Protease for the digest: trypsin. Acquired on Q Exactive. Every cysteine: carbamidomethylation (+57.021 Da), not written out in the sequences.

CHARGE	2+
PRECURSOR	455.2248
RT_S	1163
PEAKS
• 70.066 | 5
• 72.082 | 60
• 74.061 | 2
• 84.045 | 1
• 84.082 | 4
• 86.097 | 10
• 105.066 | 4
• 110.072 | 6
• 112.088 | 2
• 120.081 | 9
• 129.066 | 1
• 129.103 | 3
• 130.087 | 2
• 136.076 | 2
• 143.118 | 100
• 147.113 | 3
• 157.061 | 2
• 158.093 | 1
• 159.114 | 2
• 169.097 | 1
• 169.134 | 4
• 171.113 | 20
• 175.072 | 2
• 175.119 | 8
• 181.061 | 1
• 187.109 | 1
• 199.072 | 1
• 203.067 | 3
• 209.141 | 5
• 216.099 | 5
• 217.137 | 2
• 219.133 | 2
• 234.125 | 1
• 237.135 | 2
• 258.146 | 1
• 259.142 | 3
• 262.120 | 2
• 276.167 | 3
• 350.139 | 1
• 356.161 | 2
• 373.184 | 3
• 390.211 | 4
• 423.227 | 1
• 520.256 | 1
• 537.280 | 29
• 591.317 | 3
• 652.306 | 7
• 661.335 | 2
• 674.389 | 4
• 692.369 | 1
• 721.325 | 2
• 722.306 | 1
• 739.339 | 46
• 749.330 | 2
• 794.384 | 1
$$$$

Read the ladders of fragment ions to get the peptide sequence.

The precursor m/z of 455.2248 at charge 2+ translates to a neutral mass of 908.435 Da.

y series (read from the C-terminus; start 19.018, water plus a proton):
y1 175.119: +156.101 = R
y2 276.167: +101.048 = T
y3 390.211: +114.044 = N
y4 537.280: +147.069 = F
y5 652.306: +115.026 = D
y6 739.339: +87.033 = S
From the last y ion to the whole peptide (MH+): 170.10 = a gap that may be A + V, or G + L/I (this step gives no order)

The b series goes from the N-terminus, and its starting value is a proton (1.007):
b2 171.113: +170.106 = a gap that may be A + V, or G + L/I (this step gives no order)
b3 258.146: +87.033 = S

These singly charged ions give only part of the sequence: <170.106>SDFNTR.

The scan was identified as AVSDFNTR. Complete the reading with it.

170.106: AV, 170.106 by calculation
Peptide mass: 908.435 Da (calculated).

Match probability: 99%
Matched peaks: 72.082 imm. V, 74.061 imm. T, 112.088 imm. R-NH3, 120.081 imm. F, 143.118 a2, 158.093 y1-NH3, 159.114 internal VS-CO, 169.097 internal VS-H2O, 171.113 b2, 175.072 internal SD-CO, 175.119 y1, 187.109 internal VS, 203.067 internal SD, 216.099 internal NT, 234.125 internal FN-CO, 258.146 b3, 259.142 y2-NH3, 262.120 internal FN, 276.167 y2, 373.184 y3-NH3, 390.211 y3, 520.256 y4-NH3, 537.280 y4, 652.306 y5, 721.325 y6-H2O, 722.306 y6-NH3, 739.339 y6